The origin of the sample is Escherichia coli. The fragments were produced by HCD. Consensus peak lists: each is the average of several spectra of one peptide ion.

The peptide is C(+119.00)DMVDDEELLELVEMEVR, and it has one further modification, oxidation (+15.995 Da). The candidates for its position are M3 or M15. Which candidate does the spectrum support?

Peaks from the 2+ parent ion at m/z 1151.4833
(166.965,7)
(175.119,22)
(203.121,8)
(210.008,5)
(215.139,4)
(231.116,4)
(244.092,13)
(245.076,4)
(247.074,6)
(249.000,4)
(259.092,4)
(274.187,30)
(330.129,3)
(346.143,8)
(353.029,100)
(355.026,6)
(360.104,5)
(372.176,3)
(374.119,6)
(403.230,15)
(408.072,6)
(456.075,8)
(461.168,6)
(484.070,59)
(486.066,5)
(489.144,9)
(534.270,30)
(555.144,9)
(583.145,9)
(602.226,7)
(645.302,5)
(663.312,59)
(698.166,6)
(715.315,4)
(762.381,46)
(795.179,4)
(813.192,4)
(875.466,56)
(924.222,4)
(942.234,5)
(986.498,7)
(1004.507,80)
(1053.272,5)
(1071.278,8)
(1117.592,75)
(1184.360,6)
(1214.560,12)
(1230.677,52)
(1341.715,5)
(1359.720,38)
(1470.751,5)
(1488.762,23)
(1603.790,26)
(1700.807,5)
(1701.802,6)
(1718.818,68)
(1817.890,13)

Localization to M3 is in line with y8 at 1004.507, y9 at 1117.592 and y14 at 1718.818; localization to M15 is not. M3 bears the modification, and the peptide is C(+119.00)DM(+15.99)VDDEELLELVEMEVR.

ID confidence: 99%
Peak assignments:
175.119: y1
245.076: DE internal
259.092: EE internal
274.187: y2
330.129: VDD internal
360.104: DDE internal
372.176: EEL internal
374.119: DEE internal
403.230: y3
489.144: DDEE internal
534.270: y4
645.302: y5-H2O
663.312: y5
762.381: y6
875.466: y7
986.498: y8-H2O
1004.507: y8
1117.592: y9
1230.677: y10
1341.715: y11-H2O
1359.720: y11
1470.751: y12-H2O
1488.762: y12
1603.790: y13
1700.807: y14-H2O
1701.802: y14-NH3
1718.818: y14
1817.890: y15